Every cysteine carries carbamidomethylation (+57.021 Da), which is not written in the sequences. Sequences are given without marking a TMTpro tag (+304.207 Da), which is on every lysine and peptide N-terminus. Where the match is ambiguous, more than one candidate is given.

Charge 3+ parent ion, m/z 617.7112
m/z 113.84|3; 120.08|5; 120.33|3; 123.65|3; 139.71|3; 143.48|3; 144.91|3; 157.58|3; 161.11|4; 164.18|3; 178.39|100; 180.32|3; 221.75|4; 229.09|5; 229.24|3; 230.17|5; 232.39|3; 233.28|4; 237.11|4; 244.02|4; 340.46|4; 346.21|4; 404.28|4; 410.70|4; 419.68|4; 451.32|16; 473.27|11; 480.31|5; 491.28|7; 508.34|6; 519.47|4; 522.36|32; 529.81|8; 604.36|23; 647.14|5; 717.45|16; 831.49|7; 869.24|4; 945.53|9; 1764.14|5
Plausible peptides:
#1 ADLINNLGTIAK (confident)
Elemental formula: C70[13C]14H145N17[15N]4O24 | Theoretical neutral mass: 1850.1122 Da | Precursor error: -0.3 ppm | Matched intensity: 35% | Cleavages seen: 7 of 11 | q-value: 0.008
Fragment assignments: y1 +K (451.32); y2 +A (522.36); b2 +AD (491.28); b3 +L (604.36); b4 +I (717.45); b5 +N (831.49); b6 +N (945.53); b2-H2O (473.27)

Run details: Material from Mus musculus was analysed. Sample conditions: strain: Collaborative Cross strains (mixed in multiplex); material: kidney; treatment: fasted 6 hours; extract: Fe-NTA phosphopeptide enrichment; multiplexed samples: male and female mice of 58 Collaborative Cross strains plus pooled reference. Protein cleavage by trypsin. Dissociation method: HCD.